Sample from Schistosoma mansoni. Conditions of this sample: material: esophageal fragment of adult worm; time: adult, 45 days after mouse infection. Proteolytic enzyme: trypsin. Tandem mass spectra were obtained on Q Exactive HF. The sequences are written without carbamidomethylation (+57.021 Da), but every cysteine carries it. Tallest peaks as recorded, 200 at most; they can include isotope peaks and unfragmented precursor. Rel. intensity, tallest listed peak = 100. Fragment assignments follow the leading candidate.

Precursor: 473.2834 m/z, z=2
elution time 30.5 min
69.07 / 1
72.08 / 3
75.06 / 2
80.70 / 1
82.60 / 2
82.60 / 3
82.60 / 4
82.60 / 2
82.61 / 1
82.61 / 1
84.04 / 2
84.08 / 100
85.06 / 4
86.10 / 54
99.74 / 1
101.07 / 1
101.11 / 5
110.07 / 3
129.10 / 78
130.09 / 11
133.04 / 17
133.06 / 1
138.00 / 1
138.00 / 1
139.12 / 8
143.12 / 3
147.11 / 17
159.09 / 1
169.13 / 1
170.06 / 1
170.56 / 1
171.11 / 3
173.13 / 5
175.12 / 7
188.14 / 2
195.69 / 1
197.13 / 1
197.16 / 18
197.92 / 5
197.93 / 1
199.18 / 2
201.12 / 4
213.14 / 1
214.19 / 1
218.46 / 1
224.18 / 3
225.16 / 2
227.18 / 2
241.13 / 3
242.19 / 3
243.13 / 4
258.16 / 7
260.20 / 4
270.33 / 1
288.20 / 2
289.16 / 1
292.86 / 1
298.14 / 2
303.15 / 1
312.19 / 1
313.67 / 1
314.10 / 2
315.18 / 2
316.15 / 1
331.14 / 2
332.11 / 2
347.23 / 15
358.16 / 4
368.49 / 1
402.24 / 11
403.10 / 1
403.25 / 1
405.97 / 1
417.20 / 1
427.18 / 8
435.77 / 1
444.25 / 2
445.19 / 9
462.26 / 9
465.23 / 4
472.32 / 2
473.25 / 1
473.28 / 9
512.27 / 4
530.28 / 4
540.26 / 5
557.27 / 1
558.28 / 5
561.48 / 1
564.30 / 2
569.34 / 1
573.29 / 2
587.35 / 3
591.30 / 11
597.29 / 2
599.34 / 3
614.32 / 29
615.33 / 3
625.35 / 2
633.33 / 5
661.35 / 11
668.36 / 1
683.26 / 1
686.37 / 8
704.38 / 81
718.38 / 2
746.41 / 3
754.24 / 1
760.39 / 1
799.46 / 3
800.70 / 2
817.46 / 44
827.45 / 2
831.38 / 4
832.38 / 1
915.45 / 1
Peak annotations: 147.11 -> y1 +K, 260.20 -> y2 +L, 347.23 -> y3 +S, 462.26 -> y4 +D, 591.30 -> y5 +E, 704.38 -> y6 +L, 817.46 -> y7 +I, 242.19 -> b2 +KI, 599.34 -> b5 +LED, 686.37 -> b6 +S, 799.46 -> b7 +L, 129.10 -> y1-18, 130.09 -> y1-17, 444.25 -> y4-18, 573.29 -> y5-18, 224.18 -> b2-18, 225.16 -> b2-17, 668.36 -> b6-18, 101.11 -> a1, 214.19 -> a2, 473.28 -> parent^2+, 298.14 -> internal DSL-18, 314.10 -> internal EDS-18, 316.15 -> internal DSL, 332.11 -> internal EDS, 358.16 -> internal LED, 445.19 -> internal LEDS, 84.04 -> imm. E-18, 84.08 -> imm. K-17, 86.10 -> imm. L/I
Top candidate: KILEDSLK, probability 99%
Chemical formula: C42H76N10O14
Monoisotopic mass: 944.5542 Da
Error: -2.1 ppm
Bond coverage: 7 of 7
Organism: Schistosoma mansoni
Precursor neutral mass: 944.552 Da
Further peaks fit a co-eluting peptide: LGCPDLNR (2+), giving 171.11 -> b2, 175.12 -> y1, 289.16 -> y2, 331.14 -> b3, 402.24 -> y3, 614.32 -> y5, 831.38 -> y7